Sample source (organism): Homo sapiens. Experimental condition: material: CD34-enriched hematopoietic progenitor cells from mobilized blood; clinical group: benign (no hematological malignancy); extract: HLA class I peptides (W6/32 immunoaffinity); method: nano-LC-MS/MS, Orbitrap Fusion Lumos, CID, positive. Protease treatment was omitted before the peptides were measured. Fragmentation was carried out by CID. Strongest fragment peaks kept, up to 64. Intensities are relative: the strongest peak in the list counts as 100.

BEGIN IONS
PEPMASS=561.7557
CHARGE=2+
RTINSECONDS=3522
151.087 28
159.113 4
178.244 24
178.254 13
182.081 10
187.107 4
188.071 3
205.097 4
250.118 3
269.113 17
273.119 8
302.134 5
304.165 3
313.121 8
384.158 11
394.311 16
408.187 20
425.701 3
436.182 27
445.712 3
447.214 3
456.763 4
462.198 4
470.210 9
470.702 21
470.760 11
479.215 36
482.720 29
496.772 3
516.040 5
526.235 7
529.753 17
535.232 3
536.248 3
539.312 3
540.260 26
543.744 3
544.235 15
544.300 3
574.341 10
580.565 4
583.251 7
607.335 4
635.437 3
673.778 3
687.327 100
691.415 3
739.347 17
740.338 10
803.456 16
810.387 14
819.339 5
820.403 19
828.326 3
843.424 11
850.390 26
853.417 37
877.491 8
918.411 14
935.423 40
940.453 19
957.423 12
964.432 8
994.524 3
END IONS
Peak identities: 313.121 y2+ +M[Oxidation]F, 384.158 y3+ +A, 540.260 y4+ +R, 687.327 y5+ +F, 850.390 y6+ +Y, 425.701 y6++, 964.432 y7+ +N, 482.720 y7++, 526.235 y8++ +S, 273.119 b3+ +ASN, 436.182 b4+ +Y, 583.251 b5+ +F, 739.347 b6+ +R, 810.387 b7+ +A, 957.423 b8+ +M[Oxidation], 479.215 b8++, 470.210 b8-H2O++, 470.702 b8-NH3++, 408.187 a4+, 529.753 precursor-CH4SO++
Top hit: ASNYFRAM[Oxidation]F
Conf.: 0.99
Lower-ranked matches: none found
Molecular formula: C51H71N13O14S | Calculated monoisotopic mass: 1121.4964 Da | Intensity explained: 50% | Bonds covered: 8 of 8 | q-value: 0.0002 | Precursor neutral mass: 1121.497 Da
Likely interfering peptide: SVDPHGFISY (2+), giving 182.081 y1+, 187.107 b2+, 269.113 y2+, 302.134 b3+, 536.248 b5+, 740.338 b7+, 853.417 b8+, 935.423 y8+, 940.453 b9+